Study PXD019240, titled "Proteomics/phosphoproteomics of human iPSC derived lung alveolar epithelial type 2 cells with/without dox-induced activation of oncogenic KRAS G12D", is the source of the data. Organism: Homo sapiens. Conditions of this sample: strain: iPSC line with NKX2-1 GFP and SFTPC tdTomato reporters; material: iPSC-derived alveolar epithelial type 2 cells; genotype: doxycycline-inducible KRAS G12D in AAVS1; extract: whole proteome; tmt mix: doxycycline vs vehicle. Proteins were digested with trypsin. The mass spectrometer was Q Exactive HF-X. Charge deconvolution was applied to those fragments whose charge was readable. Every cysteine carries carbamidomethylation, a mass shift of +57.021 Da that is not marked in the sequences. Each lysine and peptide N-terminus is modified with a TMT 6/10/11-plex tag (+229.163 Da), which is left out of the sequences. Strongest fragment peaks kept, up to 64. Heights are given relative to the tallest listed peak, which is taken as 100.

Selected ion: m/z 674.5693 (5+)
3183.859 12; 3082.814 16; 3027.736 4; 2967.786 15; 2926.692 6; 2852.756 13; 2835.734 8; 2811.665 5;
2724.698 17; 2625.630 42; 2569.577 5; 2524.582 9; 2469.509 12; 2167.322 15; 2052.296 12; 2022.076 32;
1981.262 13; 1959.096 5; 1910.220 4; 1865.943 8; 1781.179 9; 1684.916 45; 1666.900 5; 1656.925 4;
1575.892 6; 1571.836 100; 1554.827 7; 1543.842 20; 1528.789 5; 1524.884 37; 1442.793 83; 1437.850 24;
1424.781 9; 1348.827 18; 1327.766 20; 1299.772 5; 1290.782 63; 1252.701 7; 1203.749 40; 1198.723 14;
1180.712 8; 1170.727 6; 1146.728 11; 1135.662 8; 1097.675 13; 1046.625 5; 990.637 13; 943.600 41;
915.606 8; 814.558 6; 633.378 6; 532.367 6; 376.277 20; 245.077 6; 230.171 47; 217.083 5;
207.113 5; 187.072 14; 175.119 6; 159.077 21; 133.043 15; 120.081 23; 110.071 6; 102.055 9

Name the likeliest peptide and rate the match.
VKQEPGTEDEICSFSGGVKQEK
Confidence in the match: 99%
Runners-up: n/a

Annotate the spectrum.
102.055 immonium E
120.081 immonium F
133.043 immonium C(cam)
159.077 int GT
217.083 int ED-CO
230.171 cleaved tag
245.077 int ED
376.277 y1+
633.378 y3+
814.558 b3+
915.606 a4+
943.600 b4+
990.637 y4+
1097.675 b6+
1146.728 y6+
1170.727 a7+
1180.712 b7-H2O+
1198.723 b7+
1203.749 y7+
1290.782 y8+
1299.772 a8+
1327.766 b8+
1424.781 b9-H2O+
1437.850 y9+
1442.793 b9+
1524.884 y10+
1543.842 a10+
1571.836 b10+
1656.925 a11+
1666.900 b11-H2O+
1684.916 b11+

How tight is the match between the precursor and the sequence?
m/z calculated: 674.5694. Resulting error: -0.1 ppm.

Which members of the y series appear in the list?
y1, y3, y4, y6, y7, y8, y9 and y10.

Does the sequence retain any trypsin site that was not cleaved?
2 left uncut: after K2 and K19.